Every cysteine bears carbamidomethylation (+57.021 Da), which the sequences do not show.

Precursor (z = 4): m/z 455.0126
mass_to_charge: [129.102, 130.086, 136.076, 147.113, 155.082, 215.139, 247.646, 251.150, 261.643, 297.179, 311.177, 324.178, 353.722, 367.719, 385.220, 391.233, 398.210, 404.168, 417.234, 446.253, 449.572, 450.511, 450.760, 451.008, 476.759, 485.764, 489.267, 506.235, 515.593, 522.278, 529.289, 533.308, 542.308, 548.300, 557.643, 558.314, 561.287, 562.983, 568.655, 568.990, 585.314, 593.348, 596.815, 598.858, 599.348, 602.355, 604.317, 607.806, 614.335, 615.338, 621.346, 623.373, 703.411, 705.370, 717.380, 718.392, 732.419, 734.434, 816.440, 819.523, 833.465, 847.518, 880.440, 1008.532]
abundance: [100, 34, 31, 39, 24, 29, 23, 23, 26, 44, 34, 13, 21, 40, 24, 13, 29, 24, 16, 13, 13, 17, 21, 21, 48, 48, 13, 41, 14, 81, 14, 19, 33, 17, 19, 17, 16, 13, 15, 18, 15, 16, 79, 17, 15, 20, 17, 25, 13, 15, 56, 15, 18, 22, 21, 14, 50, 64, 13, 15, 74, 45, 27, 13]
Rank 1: LDRHVLIHTGQRPFK (99%)
Mods: none; Chemical formula: C82H133N27O20; Calculated monoisotopic mass: 1816.0220 Da; Mass error: -0.4 ppm; Intensity explained: 60%; Cleavages seen: 10 of 14; Source protein: Zinc finger protein 770 (ZNF770, Q6IQ21); Position in protein: 175-189
Fragment assignments: y1-H2O (129.102), b4 (522.278), y7 (833.465), b6 (734.434), b5 (621.346), y6 (732.419), y8-H2O 2+ (476.759), y8 2+ (485.764), b7 (847.518), b6 2+ (367.719), y1 (147.113), b5 2+ (311.177), y1-NH3 (130.086), y9 2+ (542.308), b4 2+ (261.643), b3 (385.220), internal-IH (251.150), p-NH3 4+ (450.760), p-NH3 4+ isotope (451.008), b14 3+ (557.643), y9-H2O 2+ (533.308), y14 3+ isotope (568.990), b5-NH3 (604.317), p-H2O 4+ (450.511), a5 (593.348), y7 2+ (417.234), a7 (819.523), y14 3+ (568.655), internal-QRPF (529.289), y8 3+ (324.178), y3 (391.233), y7-NH3 (816.440)

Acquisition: In terms of species, the sample is from Homo sapiens. Sample conditions: strain: U2OS; treatment: hydroxyurea; time: 24 h; extract: His10-SUMO-2 conjugate purification (denaturing). The peptides come from proteins digested with trypsin. The technique used to fragment the peptides was HCD.